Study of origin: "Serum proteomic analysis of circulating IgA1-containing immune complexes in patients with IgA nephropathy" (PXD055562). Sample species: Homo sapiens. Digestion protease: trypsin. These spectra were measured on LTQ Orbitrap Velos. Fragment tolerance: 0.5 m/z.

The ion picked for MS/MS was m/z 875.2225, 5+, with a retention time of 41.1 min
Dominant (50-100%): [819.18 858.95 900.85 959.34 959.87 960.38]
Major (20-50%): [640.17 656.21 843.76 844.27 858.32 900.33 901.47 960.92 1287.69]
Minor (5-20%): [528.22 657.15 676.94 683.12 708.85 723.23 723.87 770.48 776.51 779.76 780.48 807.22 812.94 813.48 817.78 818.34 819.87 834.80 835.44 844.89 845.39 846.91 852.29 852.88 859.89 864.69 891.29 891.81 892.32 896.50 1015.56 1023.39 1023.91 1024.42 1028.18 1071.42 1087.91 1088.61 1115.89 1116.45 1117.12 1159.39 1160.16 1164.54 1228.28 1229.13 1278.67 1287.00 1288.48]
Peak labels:
  959.87 y16^2+
  807.22 y21^3+
  1287.00 y23^2+
  780.48 b7
  723.23 b14^2+
  779.76 b15^2+
  900.85 b17^2+
  1028.18 b20^2+
  1071.42 b21^2+
  1228.28 b24^2+
  528.22 b5-H2O
Possible peptides:
1) TPFVTHPGYDTGN[Deamidated]GIQLPGTSGQQPSVGQQMIFEEHGFRR [75%]
Precursor neutral mass: 4371.076 Da